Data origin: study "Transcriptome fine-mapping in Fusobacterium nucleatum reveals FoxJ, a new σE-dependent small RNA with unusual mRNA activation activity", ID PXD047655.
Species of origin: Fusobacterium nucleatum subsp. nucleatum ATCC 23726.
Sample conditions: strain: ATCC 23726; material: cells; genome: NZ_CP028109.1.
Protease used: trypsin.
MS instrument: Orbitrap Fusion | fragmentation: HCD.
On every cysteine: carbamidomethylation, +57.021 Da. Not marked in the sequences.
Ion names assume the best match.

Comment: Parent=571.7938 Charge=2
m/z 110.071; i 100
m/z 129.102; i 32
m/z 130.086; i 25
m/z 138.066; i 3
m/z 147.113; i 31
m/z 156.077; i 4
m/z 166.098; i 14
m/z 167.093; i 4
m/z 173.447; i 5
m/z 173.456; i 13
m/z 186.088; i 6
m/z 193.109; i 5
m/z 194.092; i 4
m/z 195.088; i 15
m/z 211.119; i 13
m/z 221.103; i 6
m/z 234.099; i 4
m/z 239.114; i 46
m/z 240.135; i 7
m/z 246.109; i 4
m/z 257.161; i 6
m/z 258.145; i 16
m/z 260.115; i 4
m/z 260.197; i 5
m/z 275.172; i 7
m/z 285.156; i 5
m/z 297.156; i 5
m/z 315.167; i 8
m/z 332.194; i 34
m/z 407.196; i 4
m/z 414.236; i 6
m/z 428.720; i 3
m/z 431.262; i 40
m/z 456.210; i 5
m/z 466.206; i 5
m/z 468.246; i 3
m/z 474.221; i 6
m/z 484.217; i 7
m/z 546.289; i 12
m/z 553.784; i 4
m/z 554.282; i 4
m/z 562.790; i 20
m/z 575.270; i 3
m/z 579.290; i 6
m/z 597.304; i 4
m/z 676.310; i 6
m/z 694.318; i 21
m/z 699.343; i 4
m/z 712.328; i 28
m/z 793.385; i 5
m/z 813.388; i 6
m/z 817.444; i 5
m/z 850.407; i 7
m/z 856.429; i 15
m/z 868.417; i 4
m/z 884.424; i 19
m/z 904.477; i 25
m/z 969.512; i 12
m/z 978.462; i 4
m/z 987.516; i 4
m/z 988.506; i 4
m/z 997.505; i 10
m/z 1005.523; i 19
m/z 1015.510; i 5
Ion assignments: imm H at 110.071, y1-H2O at 129.102, y1-NH3 at 130.086, y1 at 147.113, GQ internal at 186.088, a2 at 211.119, b2-H2O at 221.103, b2 at 239.114, TSG internal at 246.109, y2-H2O at 257.161, y2-NH3 at 258.145, y2 at 275.172, VGQ internal at 285.156, y3-NH3 at 315.167, y3 at 332.194, y4-NH3 at 414.236, y4 at 431.262, b5-H2O at 466.206, b5 at 484.217, y5 at 546.289, p-H2O(2+) at 562.790, b6-H2O at 579.290, b6 at 597.304, b7-H2O at 694.318, b7 at 712.328, b8-H2O at 793.385, y8 at 817.444, b9-H2O at 850.407, b9 at 868.417, y9 at 904.477, b10-H2O at 978.462, y10-H2O at 987.516, y10 at 1005.523
Best candidate: HTSGTIDVGQK
Estimated probability: 0.99
Alternative assignments: none found
Calculated mass: 1141.5728 Da | Precursor mass error: +0.3 ppm | Intensity explained: 73% | Taxon: Fusobacterium nucleatum | Neutral mass: 1141.573 Da | Order not fixed by the main ion series: G4-T5